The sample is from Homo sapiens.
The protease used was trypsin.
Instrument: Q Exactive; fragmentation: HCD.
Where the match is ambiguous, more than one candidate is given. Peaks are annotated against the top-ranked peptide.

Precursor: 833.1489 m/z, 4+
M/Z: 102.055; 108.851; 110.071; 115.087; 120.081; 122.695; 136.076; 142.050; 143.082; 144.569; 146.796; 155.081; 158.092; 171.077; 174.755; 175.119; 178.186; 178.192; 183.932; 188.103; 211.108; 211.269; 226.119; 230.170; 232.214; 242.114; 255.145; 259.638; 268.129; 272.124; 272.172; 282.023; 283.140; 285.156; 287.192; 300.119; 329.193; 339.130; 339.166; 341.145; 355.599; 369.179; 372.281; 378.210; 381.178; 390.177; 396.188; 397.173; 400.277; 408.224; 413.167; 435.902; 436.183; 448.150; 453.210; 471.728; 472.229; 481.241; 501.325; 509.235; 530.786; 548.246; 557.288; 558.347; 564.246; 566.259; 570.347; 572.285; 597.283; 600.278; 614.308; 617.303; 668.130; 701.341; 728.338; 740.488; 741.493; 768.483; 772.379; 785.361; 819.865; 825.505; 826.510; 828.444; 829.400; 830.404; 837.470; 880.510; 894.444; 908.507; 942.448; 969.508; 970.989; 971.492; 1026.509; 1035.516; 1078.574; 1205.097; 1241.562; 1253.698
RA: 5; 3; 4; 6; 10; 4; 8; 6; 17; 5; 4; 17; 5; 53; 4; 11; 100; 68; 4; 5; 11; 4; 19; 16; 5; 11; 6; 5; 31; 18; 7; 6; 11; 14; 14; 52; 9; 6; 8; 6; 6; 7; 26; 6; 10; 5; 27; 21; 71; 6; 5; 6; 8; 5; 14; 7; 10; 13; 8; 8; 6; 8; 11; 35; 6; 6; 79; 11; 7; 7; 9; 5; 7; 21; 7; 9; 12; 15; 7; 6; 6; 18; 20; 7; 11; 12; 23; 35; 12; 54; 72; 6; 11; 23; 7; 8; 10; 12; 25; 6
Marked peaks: 175.119 (y1+ +R); 272.172 (y2+ +P); 329.193 (y3+ +G); 557.288 (y5+ +PM); 614.308 (y6+ +G); 701.341 (y7+ +S); 772.379 (y8+ +A); 829.400 (y9+ +G); 942.448 (y10+ +P[+15.9949]); 471.728 (y10++); 1241.562 (y13+ +P[+15.9949]GE); 287.192 (b1+ +[+229.1629]-G); 400.277 (b2+ +L); 570.347 (b4+ +P[+15.9949]G); 837.470 (b7+ +P[+15.9949]PG); 908.507 (b8+ +A); 1078.574 (b10+ +P[+15.9949]G); 158.092 (y1-NH3+); 255.145 (y2-NH3+); 597.283 (y6-NH3+); 372.281 (a2+); 880.510 (a8+); 226.119 (internal PGA); 242.114 (internal GAP[+15.9949]); 268.129 (internal GP[+15.9949]P); 283.140 (internal GPQ); 300.119 (internal P[+15.9949]GE); 339.166 (internal P[+15.9949]PGA); 381.178 (internal P[+15.9949]GP[+15.9949]P); 390.177 (internal GFQG); 396.188 (internal P[+15.9949]GPQ); 397.173 (internal PP[+15.9949]GE); 413.167 (internal P[+15.9949]GEP[+15.9949]); 453.210 (internal P[+15.9949]GPQG); 509.235 (internal P[+15.9949]GP[+15.9949]PGA); 600.278 (internal P[+15.9949]GPQGF); 102.055 (imm. E); 120.081 (imm. F); 230.170 (whole tag); 830.404 (y9+ iso1)
Candidates, best first:
1) [+229.1629]-GLP[+15.9949]GP[+15.9949]PGAP[+15.9949]GPQGFQGPP[+15.9949]GEP[+15.9949]GEP[+15.9949]GASGPMGPR 0.35
2) [+229.1629]-GLP[+15.9949]GPP[+15.9949]GAP[+15.9949]GP[+15.9949]QGFQGPPGEP[+15.9949]GEP[+15.9949]GASGPMGPR 0.35
Positional isomers that this scan does not fully resolve.
Precursor neutral mass: 3328.566 Da